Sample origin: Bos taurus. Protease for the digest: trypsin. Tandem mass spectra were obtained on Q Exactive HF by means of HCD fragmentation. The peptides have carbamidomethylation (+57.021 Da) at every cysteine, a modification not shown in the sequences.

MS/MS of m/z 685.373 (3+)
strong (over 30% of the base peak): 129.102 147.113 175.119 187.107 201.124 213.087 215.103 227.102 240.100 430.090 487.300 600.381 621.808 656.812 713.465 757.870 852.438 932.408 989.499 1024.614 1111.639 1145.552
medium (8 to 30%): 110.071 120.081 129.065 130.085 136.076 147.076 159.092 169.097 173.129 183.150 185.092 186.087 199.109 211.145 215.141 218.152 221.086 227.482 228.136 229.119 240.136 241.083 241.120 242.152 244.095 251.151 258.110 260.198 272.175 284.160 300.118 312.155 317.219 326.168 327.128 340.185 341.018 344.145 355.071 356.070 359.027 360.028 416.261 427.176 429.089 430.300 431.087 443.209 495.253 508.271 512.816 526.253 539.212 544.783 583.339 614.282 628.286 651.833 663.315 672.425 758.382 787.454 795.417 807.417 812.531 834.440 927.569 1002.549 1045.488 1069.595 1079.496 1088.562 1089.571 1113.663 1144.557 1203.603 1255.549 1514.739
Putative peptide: EKPAPELSLSSQDLELVAK
Posterior probability: 0.90
PTMs: none
Monoisotopic mass: 2053.0943 Da
Matched intensity: 14%
Backbone bonds with an ion: 9 of 18
Source protein: DNA fragmentation factor subunit alpha (DFFA, Q0VC37)
Peak identities: 129.102 -> y1-H2O, 130.085 -> y1-NH3, 147.113 -> y1, 169.097 -> b3-H2O++, 201.124 -> y2-NH3, 218.152 -> y2, 240.136 -> b2-H2O, 241.120 -> b2-NH3, 317.219 -> y3, 430.300 -> y4, 672.425 -> y6, 787.454 -> y7, 834.440 -> b8-H2O, 852.438 -> b8, 1002.549 -> y9, 1089.571 -> y10